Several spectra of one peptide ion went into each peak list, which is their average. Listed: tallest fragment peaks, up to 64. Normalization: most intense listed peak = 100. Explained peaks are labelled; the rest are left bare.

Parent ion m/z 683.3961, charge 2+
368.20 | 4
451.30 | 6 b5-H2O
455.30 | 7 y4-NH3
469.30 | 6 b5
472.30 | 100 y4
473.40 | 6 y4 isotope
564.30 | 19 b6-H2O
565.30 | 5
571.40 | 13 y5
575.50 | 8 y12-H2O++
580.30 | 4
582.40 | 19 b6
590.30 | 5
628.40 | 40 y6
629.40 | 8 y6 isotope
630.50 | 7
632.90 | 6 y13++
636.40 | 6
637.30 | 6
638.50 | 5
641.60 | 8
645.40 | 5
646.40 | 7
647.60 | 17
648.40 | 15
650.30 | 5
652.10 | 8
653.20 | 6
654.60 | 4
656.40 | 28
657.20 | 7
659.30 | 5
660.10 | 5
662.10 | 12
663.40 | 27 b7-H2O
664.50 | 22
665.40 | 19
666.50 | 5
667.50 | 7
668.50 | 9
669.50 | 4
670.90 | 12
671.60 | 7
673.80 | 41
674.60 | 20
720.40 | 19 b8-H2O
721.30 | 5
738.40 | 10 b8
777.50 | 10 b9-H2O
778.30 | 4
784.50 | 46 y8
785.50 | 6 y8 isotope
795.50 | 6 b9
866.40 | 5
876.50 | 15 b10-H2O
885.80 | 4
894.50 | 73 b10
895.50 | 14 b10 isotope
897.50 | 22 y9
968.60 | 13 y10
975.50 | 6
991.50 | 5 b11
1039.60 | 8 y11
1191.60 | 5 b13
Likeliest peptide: TPQAALVGGVPSIR
Confidence: very strong
Modifications: none
Theoretical neutral mass: 1364.7776 Da
Order not fixed by the main ion series: P2-Q3, V7-G8, S12-I13

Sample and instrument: The biological material was derived from Schizosaccharomyces pombe. Spectra were acquired by CID fragmentation. Fragment m/z values are accurate only to about 0.5.